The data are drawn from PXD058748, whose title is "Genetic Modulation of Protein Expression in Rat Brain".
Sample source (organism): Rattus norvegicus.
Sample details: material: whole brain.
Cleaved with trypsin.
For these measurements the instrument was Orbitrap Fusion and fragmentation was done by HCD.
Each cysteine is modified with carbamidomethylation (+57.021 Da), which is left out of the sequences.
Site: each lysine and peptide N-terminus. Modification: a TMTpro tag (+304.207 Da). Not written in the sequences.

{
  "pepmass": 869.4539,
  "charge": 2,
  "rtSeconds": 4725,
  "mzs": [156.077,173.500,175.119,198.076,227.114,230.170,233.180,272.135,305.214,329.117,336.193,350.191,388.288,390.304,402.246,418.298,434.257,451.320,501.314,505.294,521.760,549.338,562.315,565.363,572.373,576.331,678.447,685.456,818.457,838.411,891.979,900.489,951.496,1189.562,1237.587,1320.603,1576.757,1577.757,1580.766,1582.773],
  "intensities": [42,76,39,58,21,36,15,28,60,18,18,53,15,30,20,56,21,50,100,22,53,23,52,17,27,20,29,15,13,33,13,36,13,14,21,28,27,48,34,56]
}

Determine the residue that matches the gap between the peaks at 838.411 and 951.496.
The match is leucine or isoleucine (L/I): gap 113.085, residue mass 113.084.

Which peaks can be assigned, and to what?
m/z 175.119: y1
m/z 272.135: y2-17
m/z 305.214: intact tag
m/z 390.304: a1
m/z 402.246: y3
m/z 418.298: b1
m/z 501.314: y4
m/z 549.338: b2
m/z 838.411: b4
m/z 900.489: y8
m/z 951.496: b5
m/z 1189.562: y10
m/z 1237.587: b8
m/z 1320.603: y11

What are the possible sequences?
LMCELGNDVINR
Confidence: 99%
Close rivals: none close

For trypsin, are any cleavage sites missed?
None.

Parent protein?
Arf-GAP with coiled-coil, ANK repeat and PH domain-containing protein 2 (Acap2, Q5FVC7), residues 466 to 477.

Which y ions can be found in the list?
y1, y3, y4, y8, y10 and y11.